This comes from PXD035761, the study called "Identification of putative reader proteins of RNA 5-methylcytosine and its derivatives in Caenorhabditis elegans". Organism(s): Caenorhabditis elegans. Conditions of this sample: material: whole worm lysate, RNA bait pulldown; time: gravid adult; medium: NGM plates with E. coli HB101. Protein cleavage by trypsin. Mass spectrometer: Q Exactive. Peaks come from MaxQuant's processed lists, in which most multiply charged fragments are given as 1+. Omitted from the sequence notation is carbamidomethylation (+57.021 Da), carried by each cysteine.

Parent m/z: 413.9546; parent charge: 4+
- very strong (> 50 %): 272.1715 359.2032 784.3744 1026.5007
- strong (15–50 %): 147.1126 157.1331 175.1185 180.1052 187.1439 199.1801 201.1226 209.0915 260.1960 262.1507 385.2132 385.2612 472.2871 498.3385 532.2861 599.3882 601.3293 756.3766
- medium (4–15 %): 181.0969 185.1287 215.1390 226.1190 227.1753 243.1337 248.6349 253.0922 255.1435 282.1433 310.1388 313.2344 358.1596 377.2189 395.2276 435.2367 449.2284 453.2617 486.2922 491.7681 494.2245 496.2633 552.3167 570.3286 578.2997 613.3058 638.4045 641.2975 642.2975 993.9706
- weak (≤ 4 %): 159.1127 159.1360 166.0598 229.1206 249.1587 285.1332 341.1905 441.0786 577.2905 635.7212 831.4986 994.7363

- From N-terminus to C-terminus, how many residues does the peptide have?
  A total of 13 residues.

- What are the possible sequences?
  RIDFHDIEMHPSR (confidence 0.99)

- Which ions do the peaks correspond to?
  [(175.1185, "y1"), (262.1507, "y2"), (359.2032, "y3"), (180.1052, "y3²⁺"), (496.2633, "y4"), (248.6349, "y4²⁺"), (532.2861, "b4"), (784.3744, "b6"), (449.2284, "b7²⁺"), (1026.5007, "b8"), (341.1905, "y3-H2O"), (756.3766, "a6"), (358.1596, "internal DIE")]

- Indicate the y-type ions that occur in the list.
  y1, y2, y3 and y4.